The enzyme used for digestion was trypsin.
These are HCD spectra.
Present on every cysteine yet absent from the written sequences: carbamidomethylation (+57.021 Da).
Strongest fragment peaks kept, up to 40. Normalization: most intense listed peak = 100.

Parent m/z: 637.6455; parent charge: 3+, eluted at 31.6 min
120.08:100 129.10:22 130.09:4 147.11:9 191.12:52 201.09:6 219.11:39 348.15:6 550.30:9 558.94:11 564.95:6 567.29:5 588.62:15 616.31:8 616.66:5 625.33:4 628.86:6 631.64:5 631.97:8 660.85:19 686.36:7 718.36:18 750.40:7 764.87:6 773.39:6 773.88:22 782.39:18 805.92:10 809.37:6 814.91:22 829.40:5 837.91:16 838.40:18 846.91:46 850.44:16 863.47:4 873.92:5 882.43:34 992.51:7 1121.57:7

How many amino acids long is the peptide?
Number of residues: 17.

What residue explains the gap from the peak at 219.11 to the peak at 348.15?
gap=129.04; residue=glutamate (E); residue mass=129.04

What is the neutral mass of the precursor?
Evaluating 3 × (m/z − 1.00728) gives 1909.915 Da.

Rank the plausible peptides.
FAEQDAKEEANKAM[Oxidation]GKK
Estimated confidence: confident

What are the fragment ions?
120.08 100 imm. F
129.10 22 y_1-H2O
130.09 4 y_1-NH3
147.11 9 y_1
191.12 52 a_2
201.09 6 internal AE
219.11 39 b_2
348.15 6 b_3
550.30 9 y_5
558.94 11 ?
564.95 6 y_15^3
567.29 5 ?
588.62 15 y_16^3
616.31 8 precursor-CH4SO^3
616.66 5 ?
625.33 4 y_11^2
628.86 6 ?
631.64 5 precursor-H2O^3
631.97 8 precursor-NH3^3
660.85 19 y_12^2
686.36 7 y_13-CH4SO^2
718.36 18 y_13^2
750.40 7 y_14-CH4SO^2
764.87 6 ?
773.39 6 y_14-H2O^2
773.88 22 y_14-NH3^2
782.39 18 y_14^2
805.92 10 ?
809.37 6 ?
814.91 22 y_15-CH4SO^2
829.40 5 ?
837.91 16 y_15-H2O^2
838.40 18 y_15-NH3^2
846.91 46 y_15^2
850.44 16 y_16-CH4SO^2
863.47 4 ?
873.92 5 ?
882.43 34 y_16^2
992.51 7 y_9
1121.57 7 y_10